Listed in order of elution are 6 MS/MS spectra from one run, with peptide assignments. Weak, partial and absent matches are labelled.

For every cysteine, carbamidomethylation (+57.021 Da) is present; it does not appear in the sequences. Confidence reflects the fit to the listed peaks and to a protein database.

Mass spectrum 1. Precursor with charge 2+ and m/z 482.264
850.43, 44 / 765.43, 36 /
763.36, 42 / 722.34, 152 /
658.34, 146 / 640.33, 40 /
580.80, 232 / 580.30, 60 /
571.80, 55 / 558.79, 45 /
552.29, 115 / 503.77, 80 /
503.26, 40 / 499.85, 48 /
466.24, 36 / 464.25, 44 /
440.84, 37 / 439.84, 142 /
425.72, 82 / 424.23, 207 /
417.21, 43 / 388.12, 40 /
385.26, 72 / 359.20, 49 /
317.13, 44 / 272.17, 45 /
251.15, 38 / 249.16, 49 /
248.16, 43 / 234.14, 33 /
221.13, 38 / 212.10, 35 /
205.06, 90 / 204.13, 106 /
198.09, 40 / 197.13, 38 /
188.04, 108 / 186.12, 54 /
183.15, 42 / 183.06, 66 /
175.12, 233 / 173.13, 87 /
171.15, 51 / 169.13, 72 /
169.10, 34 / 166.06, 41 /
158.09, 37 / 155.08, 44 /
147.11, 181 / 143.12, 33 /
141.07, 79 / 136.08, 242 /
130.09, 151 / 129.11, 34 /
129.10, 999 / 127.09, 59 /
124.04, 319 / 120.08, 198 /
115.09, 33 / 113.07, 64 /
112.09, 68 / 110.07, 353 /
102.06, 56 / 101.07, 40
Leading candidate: LKEEM[Oxidation]LGK - 40%; LKEIM[Oxidation]EGK - 40%
Labelled peaks, assuming the first:
129.10 → y1-H2O
147.11 → y1
722.34 → y6
130.09 → y1-NH3
658.34 → y6-CH4SO
204.13 → y2
425.72 → y7^2
102.06 → immonium E
186.12 → y2-H2O
464.25 → y4
850.43 → y7
417.21 → y7-NH3^2

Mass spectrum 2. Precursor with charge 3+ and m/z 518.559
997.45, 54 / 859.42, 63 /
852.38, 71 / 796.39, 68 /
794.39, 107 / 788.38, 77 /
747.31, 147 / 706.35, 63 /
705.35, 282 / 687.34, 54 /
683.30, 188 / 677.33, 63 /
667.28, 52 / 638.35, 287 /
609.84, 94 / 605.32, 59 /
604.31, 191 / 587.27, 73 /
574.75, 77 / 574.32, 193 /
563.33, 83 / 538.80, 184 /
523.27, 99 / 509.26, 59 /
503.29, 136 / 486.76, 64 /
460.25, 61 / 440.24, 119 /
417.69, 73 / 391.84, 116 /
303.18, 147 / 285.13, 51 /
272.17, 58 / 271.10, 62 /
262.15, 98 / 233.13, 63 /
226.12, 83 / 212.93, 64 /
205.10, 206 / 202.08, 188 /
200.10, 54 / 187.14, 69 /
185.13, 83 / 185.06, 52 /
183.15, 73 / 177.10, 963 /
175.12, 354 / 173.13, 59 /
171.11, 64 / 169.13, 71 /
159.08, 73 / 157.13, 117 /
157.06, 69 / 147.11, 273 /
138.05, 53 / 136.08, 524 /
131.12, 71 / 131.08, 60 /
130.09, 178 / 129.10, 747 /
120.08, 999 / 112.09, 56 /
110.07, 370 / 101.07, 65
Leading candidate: GFSNSSNLCM[Oxidation]HQR - 99%
Intensity explained: 40%
Cleavages seen: 7 of 12
Protein match: Zinc finger protein 664 (ZNF664, Q8N3J9)
Position in protein: 123-135
Stretches of unproven order: G1-F2, S3-N4, S5-L8
Labelled peaks:
120.08 → immonium F
177.10 → a2
110.07 → immonium H
175.12 → y1
205.10 → b2
683.30 → y5-CH4SO
303.18 → y2
747.31 → y5
440.24 → y3
523.27 → y4-CH4SO
574.75 → y9^2
587.27 → y4
796.39 → y6-CH4SO
101.07 → immonium Q
112.09 → immonium R-NH3

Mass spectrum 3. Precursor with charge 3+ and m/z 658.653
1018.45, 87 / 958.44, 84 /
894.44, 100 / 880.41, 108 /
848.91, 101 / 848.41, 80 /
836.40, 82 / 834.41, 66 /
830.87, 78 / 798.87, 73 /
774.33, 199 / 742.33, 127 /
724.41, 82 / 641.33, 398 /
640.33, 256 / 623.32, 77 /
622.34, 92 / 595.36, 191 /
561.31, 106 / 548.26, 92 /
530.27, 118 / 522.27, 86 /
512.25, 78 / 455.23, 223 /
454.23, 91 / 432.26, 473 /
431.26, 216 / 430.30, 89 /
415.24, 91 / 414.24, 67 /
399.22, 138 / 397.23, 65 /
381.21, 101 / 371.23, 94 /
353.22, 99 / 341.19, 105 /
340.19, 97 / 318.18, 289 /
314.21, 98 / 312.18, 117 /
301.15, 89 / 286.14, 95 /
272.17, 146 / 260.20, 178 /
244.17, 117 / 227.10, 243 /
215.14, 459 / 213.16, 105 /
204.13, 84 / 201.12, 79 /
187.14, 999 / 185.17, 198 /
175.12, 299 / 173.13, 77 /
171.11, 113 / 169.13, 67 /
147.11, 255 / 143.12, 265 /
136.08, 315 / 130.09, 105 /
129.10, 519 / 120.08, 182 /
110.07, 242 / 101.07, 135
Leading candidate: TIVIYSSDHGELAM[Oxidation]EHR - 90%
Intensity explained: 33%
Cleavages seen: 7 of 16
Protein match: Arylsulfatase K (ARSK, Q6UWY0)
Position in protein: 306-322
Stretches of unproven order: T1-I2, Y5-D8, G10-E15
Labelled peaks:
187.14 → a2
215.14 → b2
136.08 → immonium Y
175.12 → y1
110.07 → immonium H
774.33 → y13^2
742.33 → y13-CH4SO^2
312.18 → y2
880.41 → y15^2
848.91 → y15-CH4SO^2 M+1
894.44 → y8-CH4SO
314.21 → b3
548.26 → y9^2
958.44 → y8
848.41 → y15-CH4SO^2
830.87 → y14^2

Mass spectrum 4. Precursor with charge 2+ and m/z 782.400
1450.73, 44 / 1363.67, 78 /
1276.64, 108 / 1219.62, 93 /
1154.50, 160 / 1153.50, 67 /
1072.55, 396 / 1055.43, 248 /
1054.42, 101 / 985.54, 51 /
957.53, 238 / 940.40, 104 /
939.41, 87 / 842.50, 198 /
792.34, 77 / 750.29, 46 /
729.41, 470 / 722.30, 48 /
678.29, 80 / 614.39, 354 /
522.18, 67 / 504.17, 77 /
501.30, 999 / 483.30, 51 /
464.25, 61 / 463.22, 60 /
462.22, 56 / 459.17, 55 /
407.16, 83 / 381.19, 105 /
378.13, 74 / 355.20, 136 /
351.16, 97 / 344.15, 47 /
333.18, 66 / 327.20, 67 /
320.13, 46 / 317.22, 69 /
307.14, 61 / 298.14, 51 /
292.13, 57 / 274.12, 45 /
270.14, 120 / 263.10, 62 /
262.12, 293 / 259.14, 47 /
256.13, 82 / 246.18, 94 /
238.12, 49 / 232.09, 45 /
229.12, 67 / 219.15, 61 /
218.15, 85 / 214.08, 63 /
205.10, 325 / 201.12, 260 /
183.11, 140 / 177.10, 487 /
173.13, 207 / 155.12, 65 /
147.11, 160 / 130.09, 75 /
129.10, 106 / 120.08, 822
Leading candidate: LSSGFDDIDLPSAVK - 99%
Intensity explained: 65%
Cleavages seen: 12 of 14
Protein match: Plakophilin-3 (PKP3, Q9Y446)
Position in protein: 312-326
Stretches of unproven order: L1-S2, P11-S12
Labelled peaks:
501.30 → y5
120.08 → immonium F
729.41 → y7
1072.55 → y10
614.39 → y6
201.12 → b2
957.53 → y9
173.13 → a2
842.50 → y8
147.11 → y1
183.11 → b2-H2O
355.20 → int PSAV
270.14 → b3-H2O
1276.64 → y12
129.10 → y1-H2O
246.18 → y2
1219.62 → y11
407.16 → int SGFD
256.13 → int PSA
1363.67 → y13
130.09 → y1-NH3
378.13 → int FDD
317.22 → y3
229.12 → int DI
214.08 → int SSG-H2O
292.13 → int SGF
459.17 → int DDID
483.30 → y5-H2O
238.12 → int PSA-H2O
722.30 → b7
344.15 → int DDI
320.13 → int GFD
232.09 → int SSG
274.12 → int SGF-H2O
Further peaks fit a co-eluting peptide: GFGFVDFNSEEDAK (2+), giving b2 205.10, y2 218.15, b3 262.12, y3 333.18, y4 462.22, y6 678.29, y7 792.34, y8 939.41, y10 1153.50

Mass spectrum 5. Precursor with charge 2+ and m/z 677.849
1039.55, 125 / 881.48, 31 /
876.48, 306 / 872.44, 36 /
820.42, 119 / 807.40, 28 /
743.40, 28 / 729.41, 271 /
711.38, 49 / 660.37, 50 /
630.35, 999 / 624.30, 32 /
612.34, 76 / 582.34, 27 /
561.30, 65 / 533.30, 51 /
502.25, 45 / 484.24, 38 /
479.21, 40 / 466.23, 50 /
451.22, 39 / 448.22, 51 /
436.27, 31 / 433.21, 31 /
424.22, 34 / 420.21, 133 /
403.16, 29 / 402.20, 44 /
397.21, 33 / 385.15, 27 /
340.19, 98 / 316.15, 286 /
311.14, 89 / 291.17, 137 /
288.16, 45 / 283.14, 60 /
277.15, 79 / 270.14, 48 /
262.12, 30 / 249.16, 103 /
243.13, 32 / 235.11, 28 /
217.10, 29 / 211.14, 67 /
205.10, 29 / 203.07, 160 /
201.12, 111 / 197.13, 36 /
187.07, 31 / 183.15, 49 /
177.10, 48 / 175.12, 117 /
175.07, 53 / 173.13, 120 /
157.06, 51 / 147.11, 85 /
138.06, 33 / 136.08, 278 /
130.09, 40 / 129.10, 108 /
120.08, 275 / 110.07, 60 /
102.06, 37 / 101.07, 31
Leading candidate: SDLYFVPLEGSK - 99%
Intensity explained: 75%
Cleavages seen: 9 of 11
Protein match: Atrophin-1 (ATN1, P54259)
Position in protein: 780-791
Stretches of unproven order: S1-D2, G10-S11
Labelled peaks:
630.35 → y6
876.48 → y8
316.15 → b3
136.08 → immonium Y
120.08 → immonium F
729.41 → y7
203.07 → b2
291.17 → y3
420.21 → y4
1039.55 → y9
129.10 → y1-H2O
249.16 → int LY-CO
340.19 → int PLE
311.14 → int YF
147.11 → y1
277.15 → int LY
612.34 → y6-H2O
211.14 → int PL
283.14 → int YF-CO
175.07 → a2
533.30 → y5
183.15 → int PL-CO
288.16 → a3
402.20 → y4-H2O
130.09 → y1-NH3
479.21 → b4
451.22 → a4
484.24 → int PLEGS
102.06 → immonium E
197.13 → int VP
424.22 → int LYF
397.21 → int PLEG
243.13 → int LE
187.07 → int EG

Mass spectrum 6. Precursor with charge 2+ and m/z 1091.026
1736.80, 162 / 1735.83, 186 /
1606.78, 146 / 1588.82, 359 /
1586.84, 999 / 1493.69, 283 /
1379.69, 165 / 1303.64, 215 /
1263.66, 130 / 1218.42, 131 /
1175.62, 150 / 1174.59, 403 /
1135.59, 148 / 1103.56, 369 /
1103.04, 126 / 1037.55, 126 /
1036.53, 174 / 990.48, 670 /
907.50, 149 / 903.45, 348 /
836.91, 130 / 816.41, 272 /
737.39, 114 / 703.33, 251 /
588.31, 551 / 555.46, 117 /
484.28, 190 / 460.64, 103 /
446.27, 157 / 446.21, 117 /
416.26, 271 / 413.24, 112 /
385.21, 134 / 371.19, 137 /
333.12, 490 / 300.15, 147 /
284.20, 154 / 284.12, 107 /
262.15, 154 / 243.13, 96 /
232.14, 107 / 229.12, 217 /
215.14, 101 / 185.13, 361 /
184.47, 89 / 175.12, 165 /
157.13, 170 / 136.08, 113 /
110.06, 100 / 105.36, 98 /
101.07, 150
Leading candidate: M[Oxidation]GQIEIDDQVEGLQYLASR - 90%
Intensity explained: 32%
Cleavages seen: 12 of 18
Protein match: Dipeptidyl peptidase 8 (DPP8, Q6V1X1)
Position in protein: 722-740
Stretches of unproven order: M1-Q3, G12-L13, Q14-Y15, L16-A17
Labelled peaks:
333.12 → b3
1588.82 → y14-H2O
1493.69 → y13
484.28 → int QIEI
1735.83 → y15
1036.53 → y9
175.12 → y1
446.27 → y4
262.15 → y2
101.07 → immonium Q
907.50 → y8
1135.59 → y10
300.15 → int EGL
1606.78 → y14
371.19 → int QIE
1263.66 → y11
446.21 → b4
737.39 → y6
136.08 → immonium Y

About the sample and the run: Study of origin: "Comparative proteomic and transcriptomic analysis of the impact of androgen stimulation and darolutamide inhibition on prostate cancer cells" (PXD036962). Derived from Homo sapiens. Sample conditions: strain: VCaP; material: prostate cancer cell line. The proteins underwent trypsin digestion. MS2 spectra: HCD, acquired on Q Exactive Plus.